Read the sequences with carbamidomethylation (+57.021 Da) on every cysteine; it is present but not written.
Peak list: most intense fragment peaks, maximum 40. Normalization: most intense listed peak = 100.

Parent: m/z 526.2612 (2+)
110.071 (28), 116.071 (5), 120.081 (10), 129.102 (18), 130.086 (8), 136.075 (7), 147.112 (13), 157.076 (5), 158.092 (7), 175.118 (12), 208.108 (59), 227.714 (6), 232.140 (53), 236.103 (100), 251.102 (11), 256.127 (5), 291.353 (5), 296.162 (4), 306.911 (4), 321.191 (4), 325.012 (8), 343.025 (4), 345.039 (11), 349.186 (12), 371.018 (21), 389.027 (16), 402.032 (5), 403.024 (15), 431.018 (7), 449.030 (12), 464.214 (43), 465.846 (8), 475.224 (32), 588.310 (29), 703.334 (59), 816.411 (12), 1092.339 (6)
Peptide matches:
#1 Q[Deamidated]MTLLDMAK (prob. 90%)
Modified residues: deamidation on Q1
Explained intensity: 32%
Cleavages seen: 4 of 8
From protein: Tyrosine-protein kinase BAZ1B (BAZ1B, Q9UIG0)
Residues whose order the peaks leave open: Q1-L4, M7-A8
Peak labels: 147.11: y_1, 349.19: y_3, 464.21: y_4, 475.22: b_4, 588.31: b_5, 703.33: b_6, 129.10: y_1-H2O, 130.09: y_1-NH3

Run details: Material from Homo sapiens was analysed. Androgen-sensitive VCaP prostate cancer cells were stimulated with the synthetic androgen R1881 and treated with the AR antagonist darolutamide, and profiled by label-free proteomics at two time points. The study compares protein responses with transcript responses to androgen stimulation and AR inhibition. Recorded for this sample: strain: VCaP; material: prostate cancer cell line. Digestion of the proteins employed trypsin. MS/MS on Q Exactive Plus, fragmentation by HCD.